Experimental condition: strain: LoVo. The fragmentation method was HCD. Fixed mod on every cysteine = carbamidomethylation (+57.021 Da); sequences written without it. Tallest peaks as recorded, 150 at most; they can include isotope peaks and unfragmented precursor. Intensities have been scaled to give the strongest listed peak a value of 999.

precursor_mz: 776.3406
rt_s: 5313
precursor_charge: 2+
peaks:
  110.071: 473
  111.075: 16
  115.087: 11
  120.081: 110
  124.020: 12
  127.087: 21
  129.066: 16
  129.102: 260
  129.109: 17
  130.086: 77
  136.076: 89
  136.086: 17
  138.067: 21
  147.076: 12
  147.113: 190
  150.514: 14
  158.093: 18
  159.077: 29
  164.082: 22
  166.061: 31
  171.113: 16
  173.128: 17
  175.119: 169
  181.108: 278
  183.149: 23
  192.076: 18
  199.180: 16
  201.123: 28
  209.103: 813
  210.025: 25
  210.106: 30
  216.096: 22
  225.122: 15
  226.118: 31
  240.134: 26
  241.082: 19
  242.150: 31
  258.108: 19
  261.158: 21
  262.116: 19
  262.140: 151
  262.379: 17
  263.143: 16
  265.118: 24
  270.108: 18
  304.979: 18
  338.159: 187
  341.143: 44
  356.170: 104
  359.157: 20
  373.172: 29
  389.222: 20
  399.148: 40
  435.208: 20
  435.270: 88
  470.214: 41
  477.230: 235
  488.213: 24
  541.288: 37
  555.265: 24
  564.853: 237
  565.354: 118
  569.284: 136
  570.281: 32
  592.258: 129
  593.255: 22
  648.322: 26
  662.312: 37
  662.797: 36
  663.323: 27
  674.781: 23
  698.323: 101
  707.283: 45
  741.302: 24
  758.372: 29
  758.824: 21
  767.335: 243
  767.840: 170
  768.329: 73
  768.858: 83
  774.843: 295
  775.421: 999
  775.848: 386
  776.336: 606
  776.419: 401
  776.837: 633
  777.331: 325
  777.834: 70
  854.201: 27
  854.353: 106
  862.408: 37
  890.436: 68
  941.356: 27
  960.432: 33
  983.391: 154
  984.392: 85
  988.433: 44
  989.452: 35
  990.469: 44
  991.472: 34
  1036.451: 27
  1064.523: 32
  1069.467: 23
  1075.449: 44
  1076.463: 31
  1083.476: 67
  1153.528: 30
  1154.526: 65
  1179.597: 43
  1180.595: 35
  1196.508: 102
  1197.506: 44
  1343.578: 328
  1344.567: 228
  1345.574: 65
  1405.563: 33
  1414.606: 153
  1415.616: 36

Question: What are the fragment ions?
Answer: 147.113: y1; 262.140: y2; 477.230: y4; 592.258: y5; 707.283: y6; 854.353: y7; 983.391: y8; 1196.508: y10; 1343.578: y11; 1414.606: y12; 209.103: b2; 356.170: b3; 470.214: b4; 569.284: b5; 698.323: b6; 1075.449: b9; 1405.563: b12; 129.102: y1-H2O; 130.086: y1-NH3; 373.172: y3-NH3; 338.159: b3-H2O; 181.108: a2; 541.288: a5; 767.335: p-H2O(2+); 776.336: p(2+); 216.096: int SQ; 262.116: int FN; 110.071: imm(H); 120.081: imm(F); 111.075: imm(H) iso1; 210.106: b2 iso1; 263.143: y2 iso1; 767.840: p-H2O(2+) iso1; 776.837: p(2+) iso1; 984.392: y8 iso1; 1197.506: y10 iso1; 1415.616: y12 iso1

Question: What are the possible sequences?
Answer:
- HAFNVEFDDSQDK	secure, 99%

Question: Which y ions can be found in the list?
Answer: y1, y2, y4, y5, y6, y7, y8, y10, y11 and y12.

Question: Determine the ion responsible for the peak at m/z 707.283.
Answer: Peak m/z 707.283 -> y6: the last 6 residues (DDSQDK), charge 1+.

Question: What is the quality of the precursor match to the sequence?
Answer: The mass error is +1.9 ppm, as the calculated m/z is 776.3392.

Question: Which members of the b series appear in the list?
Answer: b2, b3, b4, b5, b6, b9 and b12.